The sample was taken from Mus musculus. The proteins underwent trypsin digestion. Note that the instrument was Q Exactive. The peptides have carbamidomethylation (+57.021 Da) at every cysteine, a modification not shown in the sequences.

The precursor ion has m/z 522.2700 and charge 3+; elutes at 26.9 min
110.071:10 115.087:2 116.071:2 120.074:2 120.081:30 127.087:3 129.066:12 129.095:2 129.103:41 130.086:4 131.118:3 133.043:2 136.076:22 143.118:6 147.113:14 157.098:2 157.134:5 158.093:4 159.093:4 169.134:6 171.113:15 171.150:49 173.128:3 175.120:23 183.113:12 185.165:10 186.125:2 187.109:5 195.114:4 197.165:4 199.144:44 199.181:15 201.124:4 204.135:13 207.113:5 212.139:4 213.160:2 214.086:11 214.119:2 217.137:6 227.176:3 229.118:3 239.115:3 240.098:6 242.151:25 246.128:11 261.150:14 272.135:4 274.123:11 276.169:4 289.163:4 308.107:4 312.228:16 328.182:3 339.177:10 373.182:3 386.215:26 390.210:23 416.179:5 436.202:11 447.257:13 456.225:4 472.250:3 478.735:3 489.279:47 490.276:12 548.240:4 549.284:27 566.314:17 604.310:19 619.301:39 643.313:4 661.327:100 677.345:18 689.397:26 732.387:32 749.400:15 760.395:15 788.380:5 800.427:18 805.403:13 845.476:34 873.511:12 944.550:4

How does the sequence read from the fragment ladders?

For the precursor at m/z 522.2700 in charge state 3+, the neutral mass is 1563.788 Da.

y ions, from the C-terminus, starting at water plus a proton (19.018):
y1 175.120: +156.102 = R
y2 289.163: +114.043 = N
y3 390.210: +101.047 = T
y4 489.279: +99.069 = V
y5 604.310: +115.031 = D
y6 661.327: +57.017 = G
y7 760.395: +99.068 = V
What remains between the final y ion and the whole peptide (MH+)? 804.40 = a gap, left open

b ladder, starting at 1.007 for a proton, read from the N-terminus:
b2 276.169: +275.162 = possibly F + K
b3 436.202: +160.033 = C(+57.02)
b4 549.284: +113.082 = L/I
b5 677.345: +128.061 = Q
b6 805.403: +128.058 = Q

Putting the steps together: (275.162 Da)CLQQVGDVTNR. This is not a full sequence. L = Leu or Ile.

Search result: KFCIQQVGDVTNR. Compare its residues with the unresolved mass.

275.162: KF, 275.163 by calculation
Its calculated mass is 1563.783 Da, and the precursor gives 1563.788.

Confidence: 0.99
Marked peaks:
120.08: imm F
133.04: imm C(cam)
158.09: y1-NH3
175.12: y1
272.14: y2-NH3
276.17: b2
289.16: y2
339.18: b5++
373.18: y3-NH3
390.21: y3
436.20: b3
472.25: y4-NH3
489.28: y4
549.28: b4
604.31: y5
643.31: y6-H2O
661.33: y6
677.35: b5
760.40: y7
788.38: b6-NH3
805.40: b6